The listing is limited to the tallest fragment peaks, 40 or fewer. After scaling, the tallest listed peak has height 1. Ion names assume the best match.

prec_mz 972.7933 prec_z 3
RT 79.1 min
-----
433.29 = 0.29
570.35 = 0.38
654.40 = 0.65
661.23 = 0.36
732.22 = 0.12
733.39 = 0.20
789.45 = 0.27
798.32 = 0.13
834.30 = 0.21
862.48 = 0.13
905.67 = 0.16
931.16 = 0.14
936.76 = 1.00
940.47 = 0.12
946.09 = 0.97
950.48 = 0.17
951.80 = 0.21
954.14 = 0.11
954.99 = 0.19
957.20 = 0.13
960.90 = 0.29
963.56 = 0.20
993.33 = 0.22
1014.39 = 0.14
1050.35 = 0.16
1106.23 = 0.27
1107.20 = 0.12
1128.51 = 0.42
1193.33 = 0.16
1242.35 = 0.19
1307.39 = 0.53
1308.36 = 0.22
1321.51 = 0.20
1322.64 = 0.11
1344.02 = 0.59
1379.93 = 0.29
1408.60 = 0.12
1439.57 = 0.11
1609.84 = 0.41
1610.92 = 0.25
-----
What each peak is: {"433.29": "y2+ +GK[TMT6plex]", "570.35": "y3+ +H", "733.39": "y4+ +Y", "963.56": "y6+ +ET", "1050.35": "y7+ +S", "1307.39": "y9+ +PC[Carbamidomethyl]", "654.40": "y9++", "798.32": "y12++ +SSN", "862.48": "y14++ +GA", "905.67": "y15++ +S", "1128.51": "y20++", "732.22": "b4+", "993.33": "b7+ +GFG", "1321.51": "b11+", "1408.60": "b12+ +S", "1609.84": "b14+ +SN", "1242.35": "b21++", "789.45": "b5+ or y12-H2O++", "834.30": "y5+ or y13++", "1193.33": "b9+ or y8-NH3+", "1308.36": "y9+ 13C", "1322.64": "b11+ 13C", "1610.92": "b14+ 13C"}
Peptide call: [TMT6plex]-NW[Oxidation]DAGFGLSGASSNPC[Carbamidomethyl]SETYHGK[TMT6plex] [0.70] / anything else [0.30]
Measured neutral mass: 2915.358 Da

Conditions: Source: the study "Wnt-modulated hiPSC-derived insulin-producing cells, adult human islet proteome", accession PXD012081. The sample was taken from Homo sapiens. Sample details: run type: fraction series; material: hiPSC-derived pancreatic endocrine cells and adult pancreatic islets (mixed in TMT pool); extract: basic pH reversed-phase peptide fraction. The digestion used trypsin. Recorded with CID fragmentation (instrument: Orbitrap Fusion). Fragment m/z values are accurate only to about 0.5.